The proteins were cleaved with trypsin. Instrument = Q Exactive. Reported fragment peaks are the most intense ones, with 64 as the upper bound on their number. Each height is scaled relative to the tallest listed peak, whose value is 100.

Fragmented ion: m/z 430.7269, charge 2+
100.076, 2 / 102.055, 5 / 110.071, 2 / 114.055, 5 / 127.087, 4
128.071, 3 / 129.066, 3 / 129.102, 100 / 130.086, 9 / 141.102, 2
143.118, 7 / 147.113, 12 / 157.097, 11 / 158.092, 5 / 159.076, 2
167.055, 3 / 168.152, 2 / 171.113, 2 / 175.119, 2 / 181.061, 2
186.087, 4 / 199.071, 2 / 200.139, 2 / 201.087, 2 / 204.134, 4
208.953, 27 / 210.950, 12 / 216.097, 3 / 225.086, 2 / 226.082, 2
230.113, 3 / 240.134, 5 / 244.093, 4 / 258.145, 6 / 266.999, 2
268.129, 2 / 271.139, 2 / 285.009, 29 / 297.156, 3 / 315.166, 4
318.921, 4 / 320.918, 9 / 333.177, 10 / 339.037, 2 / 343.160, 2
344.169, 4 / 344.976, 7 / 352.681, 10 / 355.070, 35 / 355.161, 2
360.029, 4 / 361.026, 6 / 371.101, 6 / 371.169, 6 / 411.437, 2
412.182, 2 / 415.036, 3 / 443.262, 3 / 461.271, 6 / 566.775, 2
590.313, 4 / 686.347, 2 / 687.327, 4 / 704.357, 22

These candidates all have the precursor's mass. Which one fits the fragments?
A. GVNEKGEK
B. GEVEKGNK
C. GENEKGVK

GVNEKGEK, listed as A.

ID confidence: 99%
Fragment assignments:
102.055	imm(E)
129.102	a2
130.086	y1-NH3
147.113	y1
157.097	b2
216.097	int NE-CO
226.082	int NE-H2O
244.093	int NE
258.145	y2-H2O
271.139	b3
315.166	y3-H2O
333.177	y3
343.160	int VNE
344.169	y6-NH3²⁺
352.681	y6²⁺
443.262	y4-H2O
461.271	y4
590.313	y5
686.347	y6-H2O
687.327	y6-NH3
704.357	y6